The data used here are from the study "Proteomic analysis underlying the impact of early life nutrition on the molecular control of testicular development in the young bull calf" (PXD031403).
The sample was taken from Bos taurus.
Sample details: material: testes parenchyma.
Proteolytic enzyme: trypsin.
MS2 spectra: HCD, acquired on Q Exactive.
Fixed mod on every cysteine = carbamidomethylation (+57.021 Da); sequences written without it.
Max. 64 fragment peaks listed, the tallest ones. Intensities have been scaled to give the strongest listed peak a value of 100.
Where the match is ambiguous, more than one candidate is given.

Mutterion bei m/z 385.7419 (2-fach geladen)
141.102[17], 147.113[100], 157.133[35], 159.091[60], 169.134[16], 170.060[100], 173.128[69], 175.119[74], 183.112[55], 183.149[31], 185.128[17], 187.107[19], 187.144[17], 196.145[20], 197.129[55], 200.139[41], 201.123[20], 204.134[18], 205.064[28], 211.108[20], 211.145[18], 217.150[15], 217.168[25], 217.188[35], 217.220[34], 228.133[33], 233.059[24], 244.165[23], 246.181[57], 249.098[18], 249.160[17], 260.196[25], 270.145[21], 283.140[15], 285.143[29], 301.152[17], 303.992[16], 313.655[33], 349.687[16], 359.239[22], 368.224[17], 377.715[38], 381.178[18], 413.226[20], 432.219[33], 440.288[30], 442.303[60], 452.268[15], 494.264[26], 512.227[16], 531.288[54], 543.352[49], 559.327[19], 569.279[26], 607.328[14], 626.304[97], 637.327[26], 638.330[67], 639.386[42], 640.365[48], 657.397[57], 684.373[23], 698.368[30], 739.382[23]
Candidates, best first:
- LNTPVVK, probability 0.85
- INPSIVK, probability 0.10
Modified residues: none
Explained intensity: 24%
Measured neutral mass: 769.469 Da
Order taken from the database: P4-V5
Fragment assignments under the best match:
141.102[17] <none>, 147.113[100] <y(1)>, 157.133[35] <none>, 159.091[60] <none>, 169.134[16] <none>, 170.060[100] <none>, 173.128[69] <none>, 175.119[74] <none>, 183.112[55] <none>, 183.149[31] <none>, 185.128[17] <none>, 187.107[19] <none>, 187.144[17] <none>, 196.145[20] <none>, 197.129[55] <none>, 200.139[41] <a(2)>, 201.123[20] <none>, 204.134[18] <none>, 205.064[28] <none>, 211.108[20] <b(2)-NH3>, 211.145[18] <none>, 217.150[15] <none>, 217.168[25] <none>, 217.188[35] <none>, 217.220[34] <none>, 228.133[33] <b(2)>, 233.059[24] <none>, 244.165[23] <none>, 246.181[57] <y(2)>, 249.098[18] <none>, 249.160[17] <none>, 260.196[25] <none>, 270.145[21] <none>, 283.140[15] <none>, 285.143[29] <none>, 301.152[17] <none>, 303.992[16] <none>, 313.655[33] <none>, 349.687[16] <none>, 359.239[22] <none>, 368.224[17] <none>, 377.715[38] <none>, 381.178[18] <none>, 413.226[20] <none>, 432.219[33] <none>, 440.288[30] <none>, 442.303[60] <y(4)>, 452.268[15] <none>, 494.264[26] <none>, 512.227[16] <none>, 531.288[54] <none>, 543.352[49] <y(5)>, 559.327[19] <none>, 569.279[26] <none>, 607.328[14] <none>, 626.304[97] <none>, 637.327[26] <none>, 638.330[67] <none>, 639.386[42] <y(6)-H2O>, 640.365[48] <y(6)-NH3>, 657.397[57] <y(6)>, 684.373[23] <none>, 698.368[30] <none>, 739.382[23] <none>